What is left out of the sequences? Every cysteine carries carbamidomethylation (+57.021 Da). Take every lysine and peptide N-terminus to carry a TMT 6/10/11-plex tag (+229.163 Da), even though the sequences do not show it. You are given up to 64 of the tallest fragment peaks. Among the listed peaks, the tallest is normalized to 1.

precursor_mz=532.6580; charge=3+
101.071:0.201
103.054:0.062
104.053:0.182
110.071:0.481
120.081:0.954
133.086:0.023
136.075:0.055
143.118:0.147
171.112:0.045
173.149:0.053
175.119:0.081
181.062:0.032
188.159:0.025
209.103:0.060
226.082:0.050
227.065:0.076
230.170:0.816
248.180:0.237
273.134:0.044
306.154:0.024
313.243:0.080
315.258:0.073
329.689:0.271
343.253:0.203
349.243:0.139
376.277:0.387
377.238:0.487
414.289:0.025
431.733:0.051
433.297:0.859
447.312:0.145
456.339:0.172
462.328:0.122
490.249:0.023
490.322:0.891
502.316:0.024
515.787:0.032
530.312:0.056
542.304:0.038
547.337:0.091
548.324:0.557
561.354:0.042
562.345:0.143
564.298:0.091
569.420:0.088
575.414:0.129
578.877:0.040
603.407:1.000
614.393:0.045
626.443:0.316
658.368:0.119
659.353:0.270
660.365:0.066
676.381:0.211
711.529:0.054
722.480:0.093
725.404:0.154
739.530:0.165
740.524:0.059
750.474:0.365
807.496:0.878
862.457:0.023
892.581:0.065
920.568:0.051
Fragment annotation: y1 376.277, y2 433.297, y3 548.324, y4 676.381, b1 377.238, b2 490.322, b3 603.407, b4 750.474, b5 807.496, y3-H2O 530.312, y4-H2O 658.368, y4-NH3 659.353, y4-H2O(2+) 329.689, a1 349.243, a2 462.328, a3 575.414, a4 722.480, int GI-CO 143.118, int GI 171.112, Imm-Q 101.071, Imm-F 120.081, tag ion 230.170
Likeliest peptide: FLLFGIQDGK [0.99]
Modifications: only the fixed ones; Monoisotopic mass: 1594.9489 Da; Mass error: +2.1 ppm; Share of listed intensity explained: 70%; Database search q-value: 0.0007; Protein: Tenascin-X (TNXB, P22105); Location: 1643-1652; Species: Homo sapiens; Measured neutral mass: 1594.952 Da

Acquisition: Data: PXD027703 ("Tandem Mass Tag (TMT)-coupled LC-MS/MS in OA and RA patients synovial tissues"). The sample comes from Homo sapiens. Conditions of this sample: run type: fraction series; material: synovial tissue; mixed groups: rheumatoid arthritis pools and osteoarthritis pools; extract: high pH reversed-phase peptide fraction. Protein digestion was performed with trypsin. Fragmentation: HCD; instrument: Q Exactive.